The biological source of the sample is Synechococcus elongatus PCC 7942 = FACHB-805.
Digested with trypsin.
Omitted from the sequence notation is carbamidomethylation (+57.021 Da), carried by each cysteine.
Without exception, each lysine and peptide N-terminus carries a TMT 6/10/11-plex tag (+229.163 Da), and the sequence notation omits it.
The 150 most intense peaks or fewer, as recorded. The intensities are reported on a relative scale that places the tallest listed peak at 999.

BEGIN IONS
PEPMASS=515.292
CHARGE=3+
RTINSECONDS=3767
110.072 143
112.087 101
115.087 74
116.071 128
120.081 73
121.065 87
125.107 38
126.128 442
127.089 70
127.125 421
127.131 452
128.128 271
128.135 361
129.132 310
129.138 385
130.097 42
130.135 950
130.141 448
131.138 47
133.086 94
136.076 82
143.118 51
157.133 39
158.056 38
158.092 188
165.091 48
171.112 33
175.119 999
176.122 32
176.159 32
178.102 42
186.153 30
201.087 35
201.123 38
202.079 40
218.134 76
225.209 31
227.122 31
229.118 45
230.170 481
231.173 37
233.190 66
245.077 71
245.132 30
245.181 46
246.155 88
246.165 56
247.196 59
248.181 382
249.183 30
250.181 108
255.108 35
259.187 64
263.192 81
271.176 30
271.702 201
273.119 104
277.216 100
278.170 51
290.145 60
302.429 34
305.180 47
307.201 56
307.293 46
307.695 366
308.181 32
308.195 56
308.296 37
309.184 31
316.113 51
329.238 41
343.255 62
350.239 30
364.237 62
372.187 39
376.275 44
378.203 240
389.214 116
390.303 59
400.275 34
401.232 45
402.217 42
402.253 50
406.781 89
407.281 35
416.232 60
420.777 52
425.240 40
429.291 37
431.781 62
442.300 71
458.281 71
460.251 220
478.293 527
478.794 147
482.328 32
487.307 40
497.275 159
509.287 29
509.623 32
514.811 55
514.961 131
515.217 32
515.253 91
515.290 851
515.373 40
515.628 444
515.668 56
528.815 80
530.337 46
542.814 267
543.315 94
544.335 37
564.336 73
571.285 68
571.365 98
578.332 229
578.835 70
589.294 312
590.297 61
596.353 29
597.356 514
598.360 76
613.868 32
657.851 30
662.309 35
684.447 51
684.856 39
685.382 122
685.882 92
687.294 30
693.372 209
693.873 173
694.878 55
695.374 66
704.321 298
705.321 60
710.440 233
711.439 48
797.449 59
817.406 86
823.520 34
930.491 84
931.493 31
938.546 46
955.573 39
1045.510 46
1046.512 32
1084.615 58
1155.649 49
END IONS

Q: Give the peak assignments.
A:
175.119 → y1
130.135 → reporter
515.290 → parent+++
478.293 → b6++
597.356 → b3-NH3
230.170 → tag ion
127.131 → reporter
130.141 → reporter
515.628 → parent+++ M+1
126.128 → reporter
127.125 → reporter
129.138 → reporter
307.695 → b3++
128.135 → reporter
589.294 → y5
129.132 → reporter
704.321 → y6
128.128 → reporter
542.814 → b7++
710.440 → b4-NH3
578.332 → b8++
460.251 → y4
158.092 → y1-NH3
478.794 → b6++ M+1
685.382 → b10++
389.214 → y3
250.181 → b2++
273.119 → y2-NH3
112.087 → R-NH3 immonium
543.315 → b7++ M+1
685.882 → b10++ M+1
817.406 → y7
930.491 → y8
598.360 → b3-NH3 M+1
245.077 → internal-DE
578.835 → b8++ M+1
571.285 → y5-H2O
343.255 → b1
364.237 → b4++
590.297 → y5 M+1
290.145 → y2
705.321 → y6 M+1
1084.615 → b7
308.195 → b3++ M+1
420.777 → b5++
316.113 → internal-DEA
143.118 → internal-AV-CO
1155.649 → b8
711.439 → b4-NH3 M+1
131.138 → reporter
1045.510 → y9
938.546 → b6-NH3
229.118 → internal-DL
372.187 → y3-NH3
955.573 → b6
201.123 → internal-DL-CO
231.173 → tag ion M+1
201.087 → internal-EA
823.520 → b5-NH3
171.112 → internal-AV
176.122 → y1 M+1
482.328 → b2-NH3
1046.512 → y9 M+1
509.623 → parent-NH3+++
931.493 → y8 M+1
687.294 → y6-NH3
509.287 → parent-H2O+++

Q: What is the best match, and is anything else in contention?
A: LRDLLDEAVDR (99%)

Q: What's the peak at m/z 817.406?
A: m/z 817.406 is y7: the last 7 residues (LDEAVDR), charge 1+.

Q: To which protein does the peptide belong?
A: Arginine--tRNA ligase (argS, Q8KPU9), residues 394 to 404 (shared; other genes: 1).

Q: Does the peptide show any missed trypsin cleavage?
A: 1 (after R2).